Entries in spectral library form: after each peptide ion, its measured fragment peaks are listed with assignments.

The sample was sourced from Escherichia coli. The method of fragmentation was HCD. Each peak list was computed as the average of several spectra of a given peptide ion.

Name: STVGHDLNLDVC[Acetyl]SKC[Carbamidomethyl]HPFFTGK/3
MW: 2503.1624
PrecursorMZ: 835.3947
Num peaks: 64
171.077 95 b2-H2O
186.125 158 y2-H2O
189.089 247 b2
195.089 148 int(GH)
200.104 173
204.136 459 y2
245.132 120 int(PF)
253.094 99 int(HD)
270.147 170 b3-H2O
305.185 378 y3
310.117 155 int(GHD)
452.256 191 y4
454.245 233 a5
457.283 100
460.244 175
482.239 171 b5
597.264 257 b6
599.324 115 y5
646.366 110
676.325 197
686.995 139
696.377 790 y6
697.832 108
701.330 99
706.000 133
709.874 100
710.352 166 b7
720.343 118
739.032 110
739.360 204
753.688 121
760.396 135
790.375 135
795.716 169
801.717 651
804.373 97
810.374 362
811.092 222
815.917 153
816.075 422
816.418 999 y7-NH3
816.711 442
817.065 148
824.396 192 b8
833.440 141 y7
840.391 132
847.398 96
903.946 135
925.444 125
937.480 126 b9
961.460 176
961.957 235
982.965 125
983.456 173
994.498 115
1021.433 99
1052.507 344 b10
1058.497 189
1071.494 119
1151.580 137 b11
1193.461 170
1252.579 146
1318.608 109
1466.657 99
Confidence: very high, 99%